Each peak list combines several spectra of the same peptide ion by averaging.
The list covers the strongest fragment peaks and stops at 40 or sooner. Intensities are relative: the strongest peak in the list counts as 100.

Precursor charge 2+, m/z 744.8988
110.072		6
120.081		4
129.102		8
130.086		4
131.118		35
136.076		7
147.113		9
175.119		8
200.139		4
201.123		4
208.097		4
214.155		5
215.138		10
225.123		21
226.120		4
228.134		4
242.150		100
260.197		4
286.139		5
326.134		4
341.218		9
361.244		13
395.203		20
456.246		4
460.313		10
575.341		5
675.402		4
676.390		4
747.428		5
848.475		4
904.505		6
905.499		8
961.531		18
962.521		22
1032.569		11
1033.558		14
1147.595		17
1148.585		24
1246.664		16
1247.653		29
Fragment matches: y1 = 147.11; y2 = 260.20; y3 = 361.24; y4 = 460.31; y5 = 575.34; y6 = 676.39; y7 = 747.43; y8 = 848.48; y9 = 905.50; y10 = 962.52; y11 = 1033.56; y12 = 1148.59; y13 = 1247.65; b2 = 242.15; b3 = 341.22; b4 = 456.25; y1-H2O = 129.10; y1-NH3 = 130.09; b2-NH3 = 225.12; a2 = 214.16; int QV-CO = 200.14; int VT = 201.12; int TL = 215.14; int QV = 228.13; int VDA = 286.14
Plausible peptides: {"LQVDAGGTATN(+0.98)VTLK": "99%"}
PTMs: deamidation on N11
Molecular formula: C63H109N17O24
Theoretical neutral mass: 1487.7831 Da
Matched intensity: 66%
Source protein: Antigen 43 (flu, P39180)
Species: Escherichia coli

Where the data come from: The analysed material came from Escherichia coli. Frag. method: HCD.